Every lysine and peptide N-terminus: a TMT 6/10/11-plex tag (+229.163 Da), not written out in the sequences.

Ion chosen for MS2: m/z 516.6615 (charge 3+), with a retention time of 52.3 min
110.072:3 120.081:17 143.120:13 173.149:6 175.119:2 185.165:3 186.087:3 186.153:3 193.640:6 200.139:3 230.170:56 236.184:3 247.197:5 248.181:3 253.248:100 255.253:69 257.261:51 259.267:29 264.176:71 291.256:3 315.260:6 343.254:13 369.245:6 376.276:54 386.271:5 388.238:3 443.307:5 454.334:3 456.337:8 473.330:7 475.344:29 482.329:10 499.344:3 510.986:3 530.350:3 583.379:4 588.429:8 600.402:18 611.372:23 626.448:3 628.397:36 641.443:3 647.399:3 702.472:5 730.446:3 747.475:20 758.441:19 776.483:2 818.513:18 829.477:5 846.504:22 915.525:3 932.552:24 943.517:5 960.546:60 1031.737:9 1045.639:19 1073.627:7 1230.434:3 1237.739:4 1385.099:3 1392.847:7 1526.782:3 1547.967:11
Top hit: RIEFANLVK (confidence 0.99)
PTMs: only the fixed ones | Error: +1.7 ppm | Matched intensity: 48% | Species: Pisum sativum | Order not shown by the fragments: I2-E3
Ion assignments: 376.276 y(1) +K, 475.344 y(2) +V, 588.429 y(3) +L, 702.472 y(4) +N, 386.271 b(1) +R, 193.640 b(1)++, 628.397 b(3) +IE, 388.238 b(4)++ +F, 846.504 b(5) +A, 960.546 b(6) +N, 1073.627 b(7) +L, 482.329 b(2)-NH3, 611.372 b(3)-NH3, 758.441 b(4)-NH3, 829.477 b(5)-NH3, 943.517 b(6)-NH3, 600.402 a(3), 818.513 a(5), 932.552 a(6), 1045.639 a(7), 510.986 p-NH3+++, 1547.967 p, 120.081 F immonium, 230.170 cleaved tag

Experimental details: The sample was taken from Lathyrus oleraceus subsp. oleraceus. The sample: material: seed protein isolate. The peptides result from digestion with trypsin. Analysis was carried out on Q Exactive.